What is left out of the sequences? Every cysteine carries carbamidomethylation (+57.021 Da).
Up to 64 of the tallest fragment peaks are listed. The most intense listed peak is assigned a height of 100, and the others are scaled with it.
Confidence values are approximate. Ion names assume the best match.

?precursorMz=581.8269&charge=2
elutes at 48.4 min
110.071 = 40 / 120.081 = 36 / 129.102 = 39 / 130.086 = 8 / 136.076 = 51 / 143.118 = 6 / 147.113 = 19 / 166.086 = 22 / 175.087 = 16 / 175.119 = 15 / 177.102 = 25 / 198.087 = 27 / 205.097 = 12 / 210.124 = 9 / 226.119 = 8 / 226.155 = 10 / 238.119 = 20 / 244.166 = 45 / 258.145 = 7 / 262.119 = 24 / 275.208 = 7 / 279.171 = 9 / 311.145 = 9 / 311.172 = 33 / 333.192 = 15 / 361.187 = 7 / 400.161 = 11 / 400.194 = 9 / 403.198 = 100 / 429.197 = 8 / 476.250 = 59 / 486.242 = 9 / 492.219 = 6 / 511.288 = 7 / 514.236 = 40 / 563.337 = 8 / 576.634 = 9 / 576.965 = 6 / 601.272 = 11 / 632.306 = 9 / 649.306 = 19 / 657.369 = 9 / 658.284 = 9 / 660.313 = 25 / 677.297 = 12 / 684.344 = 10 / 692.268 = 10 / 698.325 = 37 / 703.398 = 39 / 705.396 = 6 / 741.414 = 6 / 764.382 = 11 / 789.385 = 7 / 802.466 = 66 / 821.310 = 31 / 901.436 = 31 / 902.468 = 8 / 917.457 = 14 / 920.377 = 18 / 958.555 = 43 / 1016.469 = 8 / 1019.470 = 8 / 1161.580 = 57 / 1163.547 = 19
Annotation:
802.466,y7
958.555,y9
129.102,y1-H2O
703.398,y6
120.081,imm(F)
177.102,a2
262.119,b3
147.113,y1
333.192,a4
205.097,b2
429.197,internal VAEE
130.086,y1-NH3
361.187,b4
275.208,y2
789.385,b8
Sequence: GFGVVAEEVKK [99%]
Mods: none | Elemental formula: C53H87N13O16 | Precursor mass error: -0.1 ppm | Share of listed intensity explained: 27% | Cleavages seen: 7 of 10 | Residues whose order the peaks leave open: G1-F2, A6-E8

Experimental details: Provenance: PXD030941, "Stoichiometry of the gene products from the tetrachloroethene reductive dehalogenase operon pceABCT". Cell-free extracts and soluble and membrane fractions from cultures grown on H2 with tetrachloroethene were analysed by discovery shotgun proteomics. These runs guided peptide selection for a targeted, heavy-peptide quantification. Digestion of the proteins employed trypsin. Instrument of acquisition: Orbitrap Exploris 480.